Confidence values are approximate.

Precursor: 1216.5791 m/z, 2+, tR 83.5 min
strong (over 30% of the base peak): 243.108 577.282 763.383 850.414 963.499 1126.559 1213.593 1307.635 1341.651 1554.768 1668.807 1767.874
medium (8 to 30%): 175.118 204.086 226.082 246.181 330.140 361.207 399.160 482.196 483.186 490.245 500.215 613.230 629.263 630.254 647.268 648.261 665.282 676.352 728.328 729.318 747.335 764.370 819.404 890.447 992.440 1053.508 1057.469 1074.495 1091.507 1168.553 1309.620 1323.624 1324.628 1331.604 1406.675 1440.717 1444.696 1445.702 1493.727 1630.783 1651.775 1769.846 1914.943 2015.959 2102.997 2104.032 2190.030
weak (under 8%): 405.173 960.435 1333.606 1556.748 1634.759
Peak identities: 246.181 y2 +VK, 361.207 y3 +D, 490.245 y4 +E, 577.282 y5 +S, 676.352 y6 +V, 763.383 y7 +S, 850.414 y8 +S, 963.499 y9 +I, 1126.559 y10 +Y, 1213.593 y11 +S, 1341.651 y12 +Q, 1440.717 y13 +V, 1554.768 y14 +N, 1668.807 y15 +N, 1767.874 y16 +V, 1914.943 y17 +F, 243.108 b2 +NQ, 330.140 b3 +S, 665.282 b6 +STF, 992.440 b9 +VNN, 1091.507 b10 +V, 1324.628 y12-17, 226.082 b2-17, 399.160 b4-18, 500.215 b5-18, 648.261 b6-17, 747.335 b7-17, 1651.775 b15-18
Call: NQSSTFVNNVQSYISSVSEDVK
Chance of being right: 0.99
Next best: n/a
Precursor mass error: -2.7 ppm
Backbone bonds with an ion: 18 of 21
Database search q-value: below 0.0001
Protein's organism: Nasonia vitripennis
Precursor neutral mass: 2431.144 Da
Order not fixed by the main ion series: N1-Q2, S4-T5, V21-K22

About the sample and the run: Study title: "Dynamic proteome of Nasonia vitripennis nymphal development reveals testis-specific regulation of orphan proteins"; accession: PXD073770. The biological material was derived from Nasonia vitripennis. Proteolysis was carried out with trypsin. Mass spectrometer used: Q Exactive HF.